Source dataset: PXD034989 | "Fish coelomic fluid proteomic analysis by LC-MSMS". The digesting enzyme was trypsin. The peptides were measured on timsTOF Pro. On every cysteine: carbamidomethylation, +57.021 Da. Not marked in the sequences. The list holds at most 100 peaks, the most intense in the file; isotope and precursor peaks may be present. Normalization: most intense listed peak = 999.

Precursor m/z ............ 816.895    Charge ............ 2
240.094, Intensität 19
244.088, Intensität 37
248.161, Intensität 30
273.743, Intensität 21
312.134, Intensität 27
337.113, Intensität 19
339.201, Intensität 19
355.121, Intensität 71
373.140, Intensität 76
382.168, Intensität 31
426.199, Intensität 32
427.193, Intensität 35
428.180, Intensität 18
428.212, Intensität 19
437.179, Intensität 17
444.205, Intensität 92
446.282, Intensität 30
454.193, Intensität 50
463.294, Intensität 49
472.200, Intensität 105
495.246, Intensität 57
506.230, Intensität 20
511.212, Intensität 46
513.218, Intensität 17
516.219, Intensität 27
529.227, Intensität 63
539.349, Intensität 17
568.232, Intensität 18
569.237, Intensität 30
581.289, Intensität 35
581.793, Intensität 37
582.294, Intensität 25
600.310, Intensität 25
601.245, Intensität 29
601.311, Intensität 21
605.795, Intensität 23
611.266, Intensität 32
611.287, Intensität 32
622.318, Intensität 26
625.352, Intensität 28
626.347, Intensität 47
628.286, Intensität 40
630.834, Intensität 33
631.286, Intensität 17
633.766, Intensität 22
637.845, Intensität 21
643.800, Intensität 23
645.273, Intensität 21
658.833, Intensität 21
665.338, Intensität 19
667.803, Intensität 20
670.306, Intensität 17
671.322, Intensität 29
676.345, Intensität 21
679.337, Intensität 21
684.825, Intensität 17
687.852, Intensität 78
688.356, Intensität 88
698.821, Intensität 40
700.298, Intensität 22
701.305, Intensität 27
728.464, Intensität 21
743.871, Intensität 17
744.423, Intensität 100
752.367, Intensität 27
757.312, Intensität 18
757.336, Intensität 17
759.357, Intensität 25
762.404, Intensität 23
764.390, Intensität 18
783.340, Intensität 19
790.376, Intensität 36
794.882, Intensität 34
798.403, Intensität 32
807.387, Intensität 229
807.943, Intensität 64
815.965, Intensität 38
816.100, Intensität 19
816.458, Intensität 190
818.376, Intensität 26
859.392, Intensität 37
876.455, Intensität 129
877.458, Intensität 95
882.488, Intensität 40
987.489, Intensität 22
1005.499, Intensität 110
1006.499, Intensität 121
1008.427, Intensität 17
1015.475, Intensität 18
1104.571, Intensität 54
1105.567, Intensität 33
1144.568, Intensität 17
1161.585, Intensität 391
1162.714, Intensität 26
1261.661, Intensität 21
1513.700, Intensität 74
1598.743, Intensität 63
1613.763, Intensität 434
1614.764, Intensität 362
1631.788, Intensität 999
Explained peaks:
m/z 1161.585: y11
m/z 876.455: y8
m/z 1006.499: y9+i
m/z 1005.499: y9
m/z 472.200: b4
m/z 877.458: y8+i
m/z 444.205: a4
m/z 688.356: y13^2+i
m/z 687.852: y13^2
m/z 373.140: b3
m/z 355.121: b3-H2O
m/z 529.227: b5
m/z 1104.571: y10
m/z 454.193: b4-H2O
m/z 511.212: b5-H2O
m/z 628.286: b6
m/z 581.793: y11^2+i
m/z 581.289: y11^2
m/z 1105.567: y10+i
m/z 630.834: y12^2
m/z 611.266: b6-NH3
m/z 248.161: y2
m/z 625.352: y5
m/z 752.367: y14^2
m/z 622.318: y12-NH3^2
m/z 582.294: y11^2+2i
m/z 762.404: y6
m/z 987.489: y9-H2O
m/z 679.337: y13-NH3^2
m/z 743.871: y14-NH3^2
m/z 757.336: b7
m/z 1008.427: b10
m/z 1144.568: y11-NH3
Possible peptides:
1. EENVGVEGGHYTLTK: 0.99
Bonds covered: 10 of 14
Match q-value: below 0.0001
Observed mass: 1631.775 Da
Order taken from the database: Y11-L13, T14-K15